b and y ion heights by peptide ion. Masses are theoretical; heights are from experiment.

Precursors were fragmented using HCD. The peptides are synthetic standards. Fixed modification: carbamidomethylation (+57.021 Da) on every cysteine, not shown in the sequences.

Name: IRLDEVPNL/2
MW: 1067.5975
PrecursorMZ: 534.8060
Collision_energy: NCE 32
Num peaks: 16
132.10 5 y1
246.14 10 y2
249.66 1 b4^2+
270.19 2 b2
314.18 1 b5^2+
343.20 43 y3
363.71 1 b6^2+
383.28 1 b3
412.24 1 b7^2+
442.27 1 y4
498.30 13 b4
627.35 91 b5
726.41 100 b6
823.47 1 b7
937.51 16 b8
955.52 1 y8

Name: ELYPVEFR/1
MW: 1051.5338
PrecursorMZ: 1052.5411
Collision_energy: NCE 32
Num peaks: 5
175.12 29 y1
322.19 100 y2
647.35 18 y5
810.41 15 y6
923.50 57 y7

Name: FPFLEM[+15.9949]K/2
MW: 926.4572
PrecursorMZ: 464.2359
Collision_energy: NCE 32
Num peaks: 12
147.11 5 y1
245.13 33 b2
268.64 1 y4^2+
294.15 27 y2
342.18 2 y5^2+
390.70 100 y6^2+
392.20 3 b3
423.19 11 y3
505.28 1 b4
536.27 31 y4
683.34 39 y5
780.40 15 y6

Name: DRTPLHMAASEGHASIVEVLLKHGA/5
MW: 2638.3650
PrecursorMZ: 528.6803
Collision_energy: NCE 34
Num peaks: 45
147.08 16 y2
263.16 10 y5^2+
272.14 2 b2
284.14 84 y3
319.70 25 y6^2+
360.69 67 b6^2+
369.24 17 y7^2+
373.18 5 b3
412.23 32 y4
426.21 29 b7^2+
433.76 4 y8^2+
461.73 23 b8^2+
468.55 31 b13^3+
470.24 3 b4
477.61 3 y14^3+
483.29 5 y9^2+
492.23 29 b14^3+
497.25 18 b9^2+
521.24 100 b15^3+
525.31 58 y5
540.77 5 b10^2+
558.94 26 b16^3+
573.31 3 y17^3+
583.32 48 b5
591.96 21 b17^3+
596.99 5 y18^3+
605.29 3 b11^2+
618.87 4 y12^2+
633.80 18 b12^2+
634.98 29 b18^3+
638.40 36 y6
702.33 6 b13^2+
715.91 5 y14^2+
720.38 8 b6
737.47 10 y7
737.85 4 b14^2+
781.36 12 b15^2+
823.95 4 y16^2+
837.90 10 b16^2+
859.47 3 y17^2+
866.51 6 y8
887.44 9 b17^2+
951.96 11 b18^2+
965.58 3 y9
1001.49 2 b19^2+

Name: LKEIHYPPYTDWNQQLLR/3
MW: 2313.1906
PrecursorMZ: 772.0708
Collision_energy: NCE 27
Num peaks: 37
175.12 14 y1
242.19 4 b2
288.20 6 y2
371.23 4 b3
401.29 8 y3
441.25 2 b7^2+
479.27 3 y7^2+
489.77 3 b8^2+
529.35 11 y4
571.31 5 b9^2+
587.30 2 y9^2+
621.37 8 b5
621.83 6 b10^2+
657.40 16 y5
679.34 7 b11^2+
717.36 3 y11^2+
765.89 46 y12^2+
771.45 32 y6
772.38 100 b12^2+
784.44 32 b6
829.40 4 b13^2+
847.42 4 y13^2+
881.49 2 b7
893.43 4 b14^2+
915.95 3 y14^2+
957.53 11 y7
1014.00 2 b16^2+
1037.01 5 y16^2+
1072.55 14 y8
1101.06 2 y17^2+
1141.60 6 b9
1173.60 12 y9
1242.65 2 b10
1336.66 4 y10
1357.68 6 b11
1433.72 4 y11
1530.77 5 y12

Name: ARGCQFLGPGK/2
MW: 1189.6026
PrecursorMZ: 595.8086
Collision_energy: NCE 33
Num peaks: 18
147.11 29 y1
204.13 18 y2
228.15 2 b2
301.19 73 y3
358.21 89 y4
360.67 5 b6^2+
417.21 4 b7^2+
445.20 5 b4
445.72 3 b8^2+
471.29 13 y5
560.29 3 y10^2+
573.26 17 b5
618.36 5 y6
720.32 32 b6
833.41 61 b7
890.43 100 b8
963.47 11 y9
1044.50 17 b10

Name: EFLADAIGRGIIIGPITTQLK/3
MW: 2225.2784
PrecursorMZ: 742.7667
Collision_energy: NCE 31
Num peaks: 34
147.11 7 y1
260.20 10 y2
277.12 60 b2
388.26 6 y3
390.20 15 b3
400.75 35 y7^2+
429.26 8 y8^2+
461.24 5 b4
485.80 4 y9^2+
489.30 14 y4
515.77 8 b10^2+
572.31 6 b11^2+
576.27 1 b5
590.35 38 y5
628.85 1 b12^2+
647.30 4 b6
703.43 11 y6
705.45 3 y13^2+
733.96 27 y14^2+
790.50 22 y15^2+
800.49 66 y7
826.02 35 y16^2+
857.51 100 y8
883.53 57 y17^2+
919.05 80 y18^2+
970.59 42 y9
975.59 51 y19^2+
1030.53 16 b10
1083.68 17 y10
1143.62 22 b11
1253.78 1 y12
1256.70 21 b12
1369.78 5 b13
1426.81 5 b14

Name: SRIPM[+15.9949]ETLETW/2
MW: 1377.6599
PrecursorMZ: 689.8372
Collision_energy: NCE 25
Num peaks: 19
205.10 52 y1
244.14 5 b2
306.14 83 y2
357.22 16 b3
416.21 6 b7^2+
435.19 5 y3
472.75 10 b8^2+
537.27 20 b9^2+
548.27 2 y4
587.79 29 b10^2+
601.31 7 b5
649.32 3 y5
730.36 9 b6
831.40 20 b7
944.49 43 b8
1022.45 7 y8
1073.53 100 b9
1135.53 3 y9
1174.58 61 b10

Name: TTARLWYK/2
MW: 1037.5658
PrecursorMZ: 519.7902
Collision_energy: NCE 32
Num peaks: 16
147.11 90 y1
203.10 19 b2
310.18 50 y2
365.21 10 b6^2+
418.74 5 y6^2+
430.24 16 b4
446.74 4 b7^2+
469.27 21 y7^2+
496.26 9 y3
543.32 22 b5
609.34 5 y4
729.40 100 b6
765.44 5 y5
836.48 38 y6
892.47 71 b7
937.53 12 y7

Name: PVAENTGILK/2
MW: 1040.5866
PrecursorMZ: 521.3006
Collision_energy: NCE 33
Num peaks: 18
147.11 14 y1
197.13 43 b2
260.20 14 y2
268.17 11 b3
373.28 2 y3
397.21 5 b4
430.30 5 y4
472.77 1 y9^2+
511.25 2 b5
531.35 5 y5
612.30 1 b6
645.39 12 y6
669.32 5 b7
774.44 19 y7
782.40 4 b8
845.47 100 y8
895.49 1 b9
944.54 28 y9

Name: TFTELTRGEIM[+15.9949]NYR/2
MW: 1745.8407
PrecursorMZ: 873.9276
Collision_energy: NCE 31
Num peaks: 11
175.12 100 y1
249.12 60 b2
350.17 19 b3
452.23 13 y3
479.21 17 b4
634.82 58 y10^2+
712.34 43 y5
849.45 46 b7
898.41 54 y7
1035.51 71 b9
1148.59 57 b10

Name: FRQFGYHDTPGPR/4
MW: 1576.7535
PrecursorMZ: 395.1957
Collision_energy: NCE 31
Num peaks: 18
136.59 6 y2^2+
175.12 74 y1
213.63 25 y4^2+
216.62 4 b3^2+
272.17 74 y2
304.18 31 b2
329.19 100 y3
390.19 21 y7^2+
426.25 67 y4
432.24 40 b3
468.73 8 b7^2+
471.73 6 y8^2+
500.24 15 y9^2+
526.24 65 b8^2+
576.76 36 b9^2+
642.32 24 y6
779.38 5 y7
799.39 28 b6